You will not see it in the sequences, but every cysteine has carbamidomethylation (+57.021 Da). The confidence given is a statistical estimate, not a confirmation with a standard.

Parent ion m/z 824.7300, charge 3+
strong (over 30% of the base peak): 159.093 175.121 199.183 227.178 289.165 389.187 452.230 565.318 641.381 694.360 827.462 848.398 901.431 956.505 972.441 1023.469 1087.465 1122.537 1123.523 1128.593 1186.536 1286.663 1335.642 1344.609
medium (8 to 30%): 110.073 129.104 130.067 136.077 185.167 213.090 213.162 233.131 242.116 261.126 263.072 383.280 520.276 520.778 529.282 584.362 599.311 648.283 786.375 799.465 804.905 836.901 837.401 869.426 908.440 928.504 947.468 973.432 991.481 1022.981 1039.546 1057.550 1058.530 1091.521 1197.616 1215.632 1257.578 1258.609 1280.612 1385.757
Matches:
1) RLLSNGWETASAVDM(+15.99)MELYNR: toss-up, 50%
2) RLLSNGWETASAVDMM(+15.99)ELYNR: toss-up, 50%
Source protein: Leucine carboxyl methyltransferase 1 (LCMT1, Q9UIC8)
Protein positions: 267-287
Precursor neutral mass: 2471.168 Da
Labelled peaks (top candidate):
immonium Y: 136.077
immonium W: 159.093
y1: 175.121
internal-LL-28: 199.183
internal-LL: 227.178
internal-DM(+15.99): 263.072
y2: 289.165
b3: 383.280
y3: 452.230
b9-18^2+: 520.276
b9-18^2+ 13C: 520.778
b9^2+: 529.282
y4: 565.318
b5: 584.362
b11-18^2+: 599.311
b6: 641.381
y5: 694.360
a7: 799.465
b7: 827.462
y7-64: 908.440
b8: 956.505
y7: 972.441
y8-64: 1023.469
b9-18: 1039.546
b9: 1057.550
y8: 1087.465
y9-64: 1122.537
b10: 1128.593
y9: 1186.536
b11-18: 1197.616
b11: 1215.632
y10: 1257.578
y11-64: 1280.612
b12: 1286.663
y11: 1344.609

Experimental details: Source organism: Homo sapiens. Tandem mass spectra were obtained by HCD.